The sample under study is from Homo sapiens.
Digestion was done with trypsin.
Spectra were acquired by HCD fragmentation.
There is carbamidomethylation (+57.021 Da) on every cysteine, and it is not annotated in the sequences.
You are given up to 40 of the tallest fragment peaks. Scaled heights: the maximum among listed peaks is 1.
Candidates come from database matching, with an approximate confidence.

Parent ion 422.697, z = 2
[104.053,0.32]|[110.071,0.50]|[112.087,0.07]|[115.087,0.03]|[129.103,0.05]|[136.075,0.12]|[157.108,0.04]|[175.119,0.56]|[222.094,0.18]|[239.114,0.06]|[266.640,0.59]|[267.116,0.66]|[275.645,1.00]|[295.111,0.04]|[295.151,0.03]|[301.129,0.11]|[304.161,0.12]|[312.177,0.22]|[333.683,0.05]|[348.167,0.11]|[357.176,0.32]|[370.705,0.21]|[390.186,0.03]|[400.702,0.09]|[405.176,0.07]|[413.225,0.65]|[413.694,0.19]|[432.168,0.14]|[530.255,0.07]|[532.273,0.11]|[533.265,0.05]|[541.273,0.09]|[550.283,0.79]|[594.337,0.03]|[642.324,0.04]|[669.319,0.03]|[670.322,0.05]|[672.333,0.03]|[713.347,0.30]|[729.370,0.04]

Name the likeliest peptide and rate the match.
MYHTHR (confidence 0.98)

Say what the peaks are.
imm. M: 104.053
imm. H: 110.071
imm. R-NH3: 112.087
imm. Y: 136.075
y1-H2O: 157.108
y1: 175.119
int(HT): 239.114
y4-H2O^2: 266.640
y4^2: 275.645
b2: 295.111
y2-NH3: 295.151
int(YH): 301.129
y2: 312.177
y5^2: 357.176
y3: 413.225
precursor-H2O^2: 413.694
b3: 432.168
y4-H2O: 532.273
y4: 550.283
y5: 713.347